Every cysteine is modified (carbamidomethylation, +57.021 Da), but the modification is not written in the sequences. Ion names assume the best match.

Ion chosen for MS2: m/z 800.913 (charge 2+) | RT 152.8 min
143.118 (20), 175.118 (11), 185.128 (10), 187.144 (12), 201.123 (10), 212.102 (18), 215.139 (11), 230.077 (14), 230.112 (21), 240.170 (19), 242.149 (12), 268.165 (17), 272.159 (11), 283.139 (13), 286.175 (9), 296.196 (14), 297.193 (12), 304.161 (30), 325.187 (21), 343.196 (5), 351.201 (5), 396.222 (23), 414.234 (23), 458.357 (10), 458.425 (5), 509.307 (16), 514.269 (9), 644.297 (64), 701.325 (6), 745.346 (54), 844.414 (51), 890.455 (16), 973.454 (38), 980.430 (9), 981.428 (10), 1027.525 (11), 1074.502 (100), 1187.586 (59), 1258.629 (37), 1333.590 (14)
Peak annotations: y1+ = 175.12, y2+ = 304.16, y5+ = 644.30, y6+ = 745.35, y7+ = 844.41, y8+ = 973.45, y9+ = 1074.50, y10+ = 1187.59, y11+ = 1258.63, b3+ = 230.11, b4+ = 343.20, b5+ = 414.23, b3-H2O+ = 212.10, b4-H2O+ = 325.19, b5-H2O+ = 396.22, b6-H2O+ = 509.31, LA internal = 185.13, TL-CO internal = 187.14, VT internal = 201.12, TL internal = 215.14, ATL-H2O internal = 268.17, ATL internal = 286.18
Plausible peptides: {"GATLALTQ[Deamidated]VTPQDER": "high"}
Theoretical neutral mass: 1599.8104 Da | Matched intensity: 75% | Source protein: Cell surface glycoprotein MUC18 (MCAM, P43121) | Order not fixed by the main ion series: G1-T3, P11-D13

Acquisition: Derived from Homo sapiens. Experimental condition: strain: U2OS; material: whole cell lysate; method: SILAC (light vs heavy arginine), Q Exactive Top10 DDA. For digestion, trypsin was used. Fragmentation technique: HCD.